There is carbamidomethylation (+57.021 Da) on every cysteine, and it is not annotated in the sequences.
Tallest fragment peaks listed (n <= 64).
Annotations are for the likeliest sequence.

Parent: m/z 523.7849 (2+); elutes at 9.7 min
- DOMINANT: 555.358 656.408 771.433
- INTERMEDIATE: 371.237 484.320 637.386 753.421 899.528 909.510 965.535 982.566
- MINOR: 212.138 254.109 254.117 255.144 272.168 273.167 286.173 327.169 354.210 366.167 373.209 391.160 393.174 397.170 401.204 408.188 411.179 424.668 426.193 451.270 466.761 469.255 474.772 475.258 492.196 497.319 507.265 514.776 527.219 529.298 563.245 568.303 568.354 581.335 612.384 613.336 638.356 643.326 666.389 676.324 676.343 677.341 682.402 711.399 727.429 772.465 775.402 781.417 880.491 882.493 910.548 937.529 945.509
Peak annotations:
| m/z | ion |
|---|---|
| 272.168 | y2 +PR |
| 371.237 | y3 +V |
| 484.320 | y4 +L |
| 555.358 | y5 +A |
| 656.408 | y6 +T |
| 771.433 | y7 +D |
| 899.528 | y8 +K |
| 391.160 | b3 +M(+15.99)KD |
| 563.245 | b5 +TA |
| 676.324 | b6 +L |
| 775.402 | b7 +V |
| 255.144 | y2-17 |
| 354.210 | y3-17 |
| 753.421 | y7-18 |
| 882.493 | y8-17 |
| 212.138 | b2-64 |
| 711.399 | b7-64 |
| 514.776 | precursor-18^2 |
| 286.173 | internal TAL |
Best match: M(+15.99)KDTALVPR (prob. 99%)
Formula: C44H79N13O14S
Error: -3.6 ppm
Matched intensity: 71%
Bond coverage: 7 of 8
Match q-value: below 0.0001
Neutral mass: 1045.555 Da
Stretches of unproven order: P8-R9

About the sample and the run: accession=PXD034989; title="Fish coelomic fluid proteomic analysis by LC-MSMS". Peptides were produced with trypsin as the protease. Instrument = timsTOF Pro.